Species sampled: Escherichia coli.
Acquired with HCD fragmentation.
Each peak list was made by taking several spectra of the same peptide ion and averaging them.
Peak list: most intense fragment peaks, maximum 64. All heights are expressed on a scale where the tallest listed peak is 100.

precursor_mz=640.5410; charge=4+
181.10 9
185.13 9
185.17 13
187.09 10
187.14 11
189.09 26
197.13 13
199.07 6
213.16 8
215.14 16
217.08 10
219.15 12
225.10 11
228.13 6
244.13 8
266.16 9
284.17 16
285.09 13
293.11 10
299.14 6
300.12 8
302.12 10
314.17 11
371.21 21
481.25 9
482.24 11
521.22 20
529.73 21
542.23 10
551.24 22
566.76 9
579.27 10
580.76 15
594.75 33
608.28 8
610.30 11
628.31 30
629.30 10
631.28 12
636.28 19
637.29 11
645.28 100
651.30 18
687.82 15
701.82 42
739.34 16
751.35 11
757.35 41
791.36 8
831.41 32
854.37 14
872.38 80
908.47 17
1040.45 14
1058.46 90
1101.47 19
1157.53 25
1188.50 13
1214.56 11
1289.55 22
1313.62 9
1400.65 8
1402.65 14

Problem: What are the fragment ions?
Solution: 284.17 [y2], 371.21 [y3], 628.31 [y5], 757.35 [y6], 872.38 [y7], 1058.46 [y8], 529.73 [y8++], 1157.53 [y9], 579.27 [y9++], 189.09 [b2], 580.76 [b9++], 1289.55 [b10], 645.28 [b10++], 1402.65 [b11], 701.82 [b11++], 751.35 [b12++], 266.16 [y2-H2O], 481.25 [y4-H2O], 482.24 [y4-NH3], 610.30 [y5-H2O], 739.34 [y6-H2O], 854.37 [y7-H2O], 1040.45 [y8-H2O], 521.22 [y8-NH3++], 300.12 [b3-H2O], 185.17 [int(IV-CO)], 199.07 [int(SE-H2O)], 213.16 [int(IV)], 217.08 [int(SE)], 225.10 [int(SH)], 293.11 [int(YE)], 302.12 [int(WD)], 629.30 [y5 13C]

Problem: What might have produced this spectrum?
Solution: {"TSEELHHYYEIVWDEEQSHK": "high, 99%"}

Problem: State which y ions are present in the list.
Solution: y2, y3, y5, y6, y7, y8 and y9.